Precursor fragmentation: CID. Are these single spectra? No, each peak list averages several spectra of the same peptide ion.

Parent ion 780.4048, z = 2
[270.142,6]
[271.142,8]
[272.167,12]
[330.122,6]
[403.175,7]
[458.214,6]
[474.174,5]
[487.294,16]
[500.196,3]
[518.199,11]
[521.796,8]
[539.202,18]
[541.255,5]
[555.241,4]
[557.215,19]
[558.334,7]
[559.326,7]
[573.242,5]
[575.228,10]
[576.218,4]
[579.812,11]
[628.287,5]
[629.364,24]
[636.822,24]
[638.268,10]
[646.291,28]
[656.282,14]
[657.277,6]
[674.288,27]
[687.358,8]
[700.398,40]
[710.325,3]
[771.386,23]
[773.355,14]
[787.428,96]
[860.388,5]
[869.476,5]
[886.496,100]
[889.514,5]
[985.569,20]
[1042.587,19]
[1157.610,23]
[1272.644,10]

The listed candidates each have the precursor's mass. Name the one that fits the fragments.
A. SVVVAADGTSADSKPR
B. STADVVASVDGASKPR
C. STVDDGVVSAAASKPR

Choice C (STVDDGVVSAAASKPR).

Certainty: very strong
Peak identities:
m/z 270.142: b3-H2O
m/z 272.167: y2
m/z 330.122: int VDD
m/z 403.175: b4
m/z 487.294: y4
m/z 500.196: b5-H2O
m/z 518.199: b5
m/z 521.796: y11(2+)
m/z 557.215: b6-H2O
m/z 558.334: y5
m/z 575.228: b6
m/z 629.364: y6
m/z 636.822: y13(2+)
m/z 646.291: a7
m/z 656.282: b7-H2O
m/z 657.277: b7-H2O isotope
m/z 674.288: b7
m/z 700.398: y7
m/z 771.386: parent-H2O(2+)
m/z 773.355: b8
m/z 787.428: y8
m/z 860.388: b9
m/z 869.476: y9-NH3
m/z 886.496: y9
m/z 985.569: y10
m/z 1042.587: y11
m/z 1157.610: y12
m/z 1272.644: y13